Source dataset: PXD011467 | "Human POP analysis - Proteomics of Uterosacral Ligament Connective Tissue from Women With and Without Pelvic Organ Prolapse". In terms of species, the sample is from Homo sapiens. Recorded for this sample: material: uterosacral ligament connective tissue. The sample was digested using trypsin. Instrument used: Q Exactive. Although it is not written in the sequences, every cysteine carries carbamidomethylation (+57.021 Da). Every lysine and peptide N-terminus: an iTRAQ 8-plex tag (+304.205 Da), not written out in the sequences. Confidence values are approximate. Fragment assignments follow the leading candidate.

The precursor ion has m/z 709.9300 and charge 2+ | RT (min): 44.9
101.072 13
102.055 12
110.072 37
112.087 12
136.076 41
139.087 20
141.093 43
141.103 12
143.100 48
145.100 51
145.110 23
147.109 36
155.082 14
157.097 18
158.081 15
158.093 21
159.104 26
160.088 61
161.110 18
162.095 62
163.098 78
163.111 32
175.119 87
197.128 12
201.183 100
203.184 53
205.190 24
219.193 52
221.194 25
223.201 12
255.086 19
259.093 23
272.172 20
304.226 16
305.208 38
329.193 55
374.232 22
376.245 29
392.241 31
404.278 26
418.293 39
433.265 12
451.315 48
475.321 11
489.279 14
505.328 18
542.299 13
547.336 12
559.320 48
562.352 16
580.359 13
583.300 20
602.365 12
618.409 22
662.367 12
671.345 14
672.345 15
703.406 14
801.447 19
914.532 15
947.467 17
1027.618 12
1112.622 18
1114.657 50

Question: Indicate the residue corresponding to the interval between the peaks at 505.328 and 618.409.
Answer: It works out to 113.081, which fits leucine or isoleucine (L/I) (residue mass 113.084).

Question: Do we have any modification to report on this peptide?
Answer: Nope.

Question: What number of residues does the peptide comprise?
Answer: 10 amino acid residues.

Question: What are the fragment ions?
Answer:
m/z 175.12: y1
m/z 559.32: y5
m/z 392.24: b1
m/z 618.41: b3
m/z 158.09: y1-NH3
m/z 801.45: y7
m/z 505.33: b2
m/z 914.53: y8
m/z 542.30: y5-NH3
m/z 1027.62: y9
m/z 102.06: Imm-E
m/z 112.09: Imm-R-NH3

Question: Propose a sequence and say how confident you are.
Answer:
* SLIIEPVTSR	0.99